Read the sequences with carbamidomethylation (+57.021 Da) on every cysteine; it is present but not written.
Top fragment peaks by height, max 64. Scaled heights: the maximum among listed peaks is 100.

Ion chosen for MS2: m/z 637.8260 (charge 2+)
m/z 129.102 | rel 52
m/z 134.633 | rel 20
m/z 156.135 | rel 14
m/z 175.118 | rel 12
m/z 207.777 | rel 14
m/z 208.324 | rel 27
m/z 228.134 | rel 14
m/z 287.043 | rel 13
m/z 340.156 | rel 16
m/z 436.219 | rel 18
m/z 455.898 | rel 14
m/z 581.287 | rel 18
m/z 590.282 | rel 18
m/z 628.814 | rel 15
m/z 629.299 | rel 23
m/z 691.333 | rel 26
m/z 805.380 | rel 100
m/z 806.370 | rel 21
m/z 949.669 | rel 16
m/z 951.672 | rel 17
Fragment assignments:
175.118 y1
590.282 y5
691.333 y6
805.380 y7
581.287 y10^2
228.134 b2
628.814 prec-H2O^2
Likeliest peptide: INNKNTAESQR - confident
PTMs: none
Calculated mass: 1273.6375 Da
Share of listed intensity explained: 43%
Backbone bonds with an ion: 6 of 10
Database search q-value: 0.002
Protein match: CCAAT/enhancer-binding protein zeta (CEBPZ, Q03701)
Protein positions: 123-133
Taxon: Homo sapiens
Residues the ladder does not order: N3-K4, A7-Q10

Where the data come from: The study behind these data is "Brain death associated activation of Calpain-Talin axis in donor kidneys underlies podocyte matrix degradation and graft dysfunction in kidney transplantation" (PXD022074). Sample origin: Homo sapiens. Conditions of this sample: run type: fraction series; material: kidney cortex biopsy, pooled; fraction: gel slice 06. Enzyme: trypsin. Which instrument? Q Exactive HF.